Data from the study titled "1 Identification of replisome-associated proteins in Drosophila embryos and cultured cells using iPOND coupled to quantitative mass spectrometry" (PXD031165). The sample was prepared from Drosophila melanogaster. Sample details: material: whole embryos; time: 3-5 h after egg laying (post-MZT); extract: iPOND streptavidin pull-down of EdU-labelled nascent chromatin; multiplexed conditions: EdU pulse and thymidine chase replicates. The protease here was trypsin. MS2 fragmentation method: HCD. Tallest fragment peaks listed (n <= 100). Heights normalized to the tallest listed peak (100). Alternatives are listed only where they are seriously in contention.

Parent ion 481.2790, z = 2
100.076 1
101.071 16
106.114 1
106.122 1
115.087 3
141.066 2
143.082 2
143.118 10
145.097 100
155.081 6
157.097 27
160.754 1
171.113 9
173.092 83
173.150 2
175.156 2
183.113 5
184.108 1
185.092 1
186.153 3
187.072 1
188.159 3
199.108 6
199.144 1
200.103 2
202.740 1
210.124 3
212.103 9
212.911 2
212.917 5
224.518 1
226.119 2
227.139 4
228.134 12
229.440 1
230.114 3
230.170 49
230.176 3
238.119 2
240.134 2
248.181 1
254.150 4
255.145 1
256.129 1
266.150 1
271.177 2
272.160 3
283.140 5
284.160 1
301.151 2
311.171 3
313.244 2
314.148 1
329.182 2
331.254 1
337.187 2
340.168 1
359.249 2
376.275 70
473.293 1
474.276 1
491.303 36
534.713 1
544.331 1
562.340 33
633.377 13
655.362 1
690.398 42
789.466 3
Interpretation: TAVGAADK(tmt) (99%)
Molecular formula: C38[13C]4H73N10[15N]O14
Mass error: -0.9 ppm
Backbone bonds with an ion: 6 of 7
Measured neutral mass: 960.543 Da
Fragment ions: 115.09 (internal AA-CO) | 143.08 (internal AA) | 143.12 (internal AV-CO) | 145.10 (a2) | 155.08 (b2-H2O) | 157.10 (internal VG) | 171.11 (internal AV) | 173.09 (b2) | 187.07 (internal AD) | 200.10 (internal GAA) | 228.13 (internal AVG) | 230.17 (whole tag) | 254.15 (b3-H2O) | 272.16 (b3) | 311.17 (b4-H2O) | 329.18 (b4) | 337.19 (y5-NH3^2) | 359.25 (y1-NH3) | 376.28 (y1) | 473.29 (y2-H2O) | 474.28 (y2-NH3) | 491.30 (y2) | 544.33 (y3-H2O) | 562.34 (y3) | 633.38 (y4) | 690.40 (y5) | 789.47 (y6)